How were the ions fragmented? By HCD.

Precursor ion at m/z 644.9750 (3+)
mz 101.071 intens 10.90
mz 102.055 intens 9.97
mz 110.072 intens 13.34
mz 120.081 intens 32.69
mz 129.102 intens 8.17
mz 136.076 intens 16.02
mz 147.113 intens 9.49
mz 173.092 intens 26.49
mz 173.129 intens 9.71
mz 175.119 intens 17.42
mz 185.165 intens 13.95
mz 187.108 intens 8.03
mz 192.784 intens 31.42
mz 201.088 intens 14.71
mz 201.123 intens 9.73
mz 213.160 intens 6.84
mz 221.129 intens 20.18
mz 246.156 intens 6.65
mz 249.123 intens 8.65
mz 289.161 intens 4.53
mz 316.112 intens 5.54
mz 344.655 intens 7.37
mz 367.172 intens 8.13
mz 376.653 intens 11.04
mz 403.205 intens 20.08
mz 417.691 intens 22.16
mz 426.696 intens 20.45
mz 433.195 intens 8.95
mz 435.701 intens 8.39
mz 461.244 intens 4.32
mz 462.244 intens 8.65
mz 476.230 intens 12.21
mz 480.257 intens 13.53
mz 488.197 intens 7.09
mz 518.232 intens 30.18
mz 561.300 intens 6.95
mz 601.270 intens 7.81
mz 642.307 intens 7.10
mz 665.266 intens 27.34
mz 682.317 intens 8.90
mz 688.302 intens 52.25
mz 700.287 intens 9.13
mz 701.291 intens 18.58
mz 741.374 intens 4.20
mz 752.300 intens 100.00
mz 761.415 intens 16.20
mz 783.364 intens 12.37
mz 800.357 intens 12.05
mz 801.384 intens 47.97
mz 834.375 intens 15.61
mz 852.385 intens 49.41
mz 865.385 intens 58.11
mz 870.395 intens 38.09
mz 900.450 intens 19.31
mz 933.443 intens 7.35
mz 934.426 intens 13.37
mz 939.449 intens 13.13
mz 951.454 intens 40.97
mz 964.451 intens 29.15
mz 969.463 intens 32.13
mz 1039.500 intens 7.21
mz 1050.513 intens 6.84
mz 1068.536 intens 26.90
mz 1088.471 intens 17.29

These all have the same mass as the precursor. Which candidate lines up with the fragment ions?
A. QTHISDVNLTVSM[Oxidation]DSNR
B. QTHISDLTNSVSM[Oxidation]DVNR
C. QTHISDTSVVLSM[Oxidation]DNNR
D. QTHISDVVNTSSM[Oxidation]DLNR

C, which is QTHISDTSVVLSM[Oxidation]DNNR.

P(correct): 99%
Identified fragments:
752.300 y(6)
865.385 y(7)
688.302 y(6)-CH4SO
852.385 b(8)-H2O
801.384 y(7)-CH4SO
951.454 b(9)-H2O
870.395 b(8)
969.463 b(9)
518.232 y(4)
964.451 y(8)
665.266 y(5)
1068.536 b(10)
426.696 b(8)-H2O²⁺
403.205 y(3)
900.450 y(8)-CH4SO
175.119 y(1)
185.165 internal-VL-CO
480.257 b(4)
110.072 immonium H
783.364 b(7)
476.230 b(9)-H2O²⁺
376.653 y(6)²⁺
101.071 a(1)
201.123 internal-IS
173.129 internal-IS-CO
433.195 y(7)²⁺
682.317 b(6)
462.244 b(4)-H2O
435.701 b(8)²⁺
367.172 b(3)
187.108 internal-SV
601.270 y(5)-CH4SO
344.655 y(6)-CH4SO²⁺
213.160 internal-VL
1050.513 b(10)-H2O
289.161 y(2)